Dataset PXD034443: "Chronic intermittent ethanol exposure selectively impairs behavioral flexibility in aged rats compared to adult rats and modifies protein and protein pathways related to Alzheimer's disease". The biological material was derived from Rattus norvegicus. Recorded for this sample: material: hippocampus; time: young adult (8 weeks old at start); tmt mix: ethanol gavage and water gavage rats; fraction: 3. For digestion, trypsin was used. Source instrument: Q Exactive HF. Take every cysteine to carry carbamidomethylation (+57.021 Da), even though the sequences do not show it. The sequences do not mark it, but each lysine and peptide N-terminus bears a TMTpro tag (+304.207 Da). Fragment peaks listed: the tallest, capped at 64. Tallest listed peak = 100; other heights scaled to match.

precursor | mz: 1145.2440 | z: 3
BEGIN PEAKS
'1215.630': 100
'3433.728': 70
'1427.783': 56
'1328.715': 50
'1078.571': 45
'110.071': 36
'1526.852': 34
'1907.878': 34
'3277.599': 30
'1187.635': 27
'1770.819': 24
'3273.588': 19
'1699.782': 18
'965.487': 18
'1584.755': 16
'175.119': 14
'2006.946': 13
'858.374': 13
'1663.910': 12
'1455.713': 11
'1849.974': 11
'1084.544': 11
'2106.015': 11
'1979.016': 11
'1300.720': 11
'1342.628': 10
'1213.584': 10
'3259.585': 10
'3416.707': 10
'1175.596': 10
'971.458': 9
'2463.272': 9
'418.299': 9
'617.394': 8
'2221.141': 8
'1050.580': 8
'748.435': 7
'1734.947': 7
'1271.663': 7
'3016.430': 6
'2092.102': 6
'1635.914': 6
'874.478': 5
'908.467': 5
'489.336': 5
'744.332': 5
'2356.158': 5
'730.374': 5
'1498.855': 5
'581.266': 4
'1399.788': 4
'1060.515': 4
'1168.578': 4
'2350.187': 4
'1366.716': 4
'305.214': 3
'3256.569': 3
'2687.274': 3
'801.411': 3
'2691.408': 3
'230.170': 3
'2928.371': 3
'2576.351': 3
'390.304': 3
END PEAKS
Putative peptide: LAQMCGLHIVVHADELEELINYYQDR (confident)
Monoisotopic mass: 3432.7131 Da; Bond coverage: 23 of 25; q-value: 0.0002; From protein: Clathrin heavy chain 1 (Cltc, P11442); Observed mass: 3432.710 Da; Residues whose order the peaks leave open: Y23-D25
Assignments: imm(H) = 110.071; y1 = 175.119; intact tag = 305.214; a1 = 390.304; b1 = 418.299; b2 = 489.336; y4 = 581.266; b3 = 617.394; y5 = 744.332; b4 = 748.435; y6 = 858.374; b5 = 908.467; b6 = 965.487; y7 = 971.458; a7 = 1050.580; b7 = 1078.571; y8 = 1084.544; b18(2+) = 1175.596; a8 = 1187.635; y9 = 1213.584; b8 = 1215.630; a9 = 1300.720; b9 = 1328.715; y10 = 1342.628; a10 = 1399.788; b10 = 1427.783; y11 = 1455.713; a11 = 1498.855; b11 = 1526.852; y12 = 1584.755; a12 = 1635.914; b12 = 1663.910; y13 = 1699.782; b13 = 1734.947; y14 = 1770.819; b14 = 1849.974; y15 = 1907.878; b15 = 1979.016; y16 = 2006.946; b16 = 2092.102; y17 = 2106.015; b17 = 2221.141; b18 = 2350.187; y19 = 2356.158; b19 = 2463.272; b20 = 2576.351; y24-NH3 = 2928.371; y25 = 3016.430; b25 = 3259.585; prec = 3433.728